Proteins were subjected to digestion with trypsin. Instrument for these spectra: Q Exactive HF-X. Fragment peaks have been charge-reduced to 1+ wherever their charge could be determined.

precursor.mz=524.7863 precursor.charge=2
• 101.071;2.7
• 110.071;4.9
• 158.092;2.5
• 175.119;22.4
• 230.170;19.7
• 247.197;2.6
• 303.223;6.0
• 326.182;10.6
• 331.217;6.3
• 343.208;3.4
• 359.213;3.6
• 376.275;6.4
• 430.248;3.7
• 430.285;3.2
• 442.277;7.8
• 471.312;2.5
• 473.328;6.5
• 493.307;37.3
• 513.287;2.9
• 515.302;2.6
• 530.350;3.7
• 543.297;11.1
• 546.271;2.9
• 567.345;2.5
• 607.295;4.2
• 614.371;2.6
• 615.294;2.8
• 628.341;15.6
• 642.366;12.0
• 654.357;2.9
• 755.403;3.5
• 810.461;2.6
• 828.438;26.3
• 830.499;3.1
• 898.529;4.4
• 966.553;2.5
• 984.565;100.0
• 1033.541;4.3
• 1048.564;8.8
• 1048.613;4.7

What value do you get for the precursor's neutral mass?
1047.558 Da, the result of (m/z minus 1.00728) times 2.

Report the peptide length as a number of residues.
The peptide has 7 residues.

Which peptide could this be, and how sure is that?
1) (tmt)-TM(ox)EVPAR, probability 98%

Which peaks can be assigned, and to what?
  158.092 y(1)-NH3
  175.119 y(1)
  230.170 intact tag
  303.223 a(1)
  326.182 y(3)-NH3
  331.217 b(1)
  343.208 y(3)
  442.277 y(4)
  543.297 b(3)-CH4SO
  607.295 b(3)
  642.366 b(4)-CH4SO
  654.357 y(6)-CH4SO
  1048.564 parent

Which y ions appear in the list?
y1, y3 and y4.

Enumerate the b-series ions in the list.
b1 and b3.

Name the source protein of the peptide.
Villin-like protein (VILL, O15195), residues 523 to 529.